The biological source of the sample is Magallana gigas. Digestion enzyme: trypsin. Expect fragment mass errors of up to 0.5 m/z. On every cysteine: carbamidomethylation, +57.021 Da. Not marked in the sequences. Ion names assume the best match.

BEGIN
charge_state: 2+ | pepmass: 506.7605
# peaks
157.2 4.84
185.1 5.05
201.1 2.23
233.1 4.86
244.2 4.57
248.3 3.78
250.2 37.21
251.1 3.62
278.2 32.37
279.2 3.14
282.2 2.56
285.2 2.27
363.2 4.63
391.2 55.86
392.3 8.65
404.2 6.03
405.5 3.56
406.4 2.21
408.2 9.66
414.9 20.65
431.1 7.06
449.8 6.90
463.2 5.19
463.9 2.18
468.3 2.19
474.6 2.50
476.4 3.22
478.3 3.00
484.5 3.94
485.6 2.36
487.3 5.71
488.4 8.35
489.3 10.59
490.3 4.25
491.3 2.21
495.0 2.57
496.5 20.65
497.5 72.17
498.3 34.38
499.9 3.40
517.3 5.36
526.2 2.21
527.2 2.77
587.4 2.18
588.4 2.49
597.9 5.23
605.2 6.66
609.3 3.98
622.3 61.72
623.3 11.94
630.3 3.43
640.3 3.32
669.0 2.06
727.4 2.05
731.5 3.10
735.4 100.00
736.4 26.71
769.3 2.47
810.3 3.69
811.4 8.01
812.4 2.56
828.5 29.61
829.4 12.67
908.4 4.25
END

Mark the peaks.
* 248.3 = y2
* 250.2 = a2
* 278.2 = b2
* 363.2 = a3
* 391.2 = b3
* 392.3 = b3 M+1
* 408.2 = y3
* 487.3 = b4-NH3
* 497.5 = p-H2O(2+)
* 587.4 = b5-H2O
* 588.4 = b5-NH3
* 622.3 = y5
* 623.3 = y5 M+1
* 735.4 = y6
* 736.4 = y6 M+1

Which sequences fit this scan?
NYLLTCTK
Posterior probability: 99%

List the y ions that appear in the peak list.
y2, y3, y5 and y6.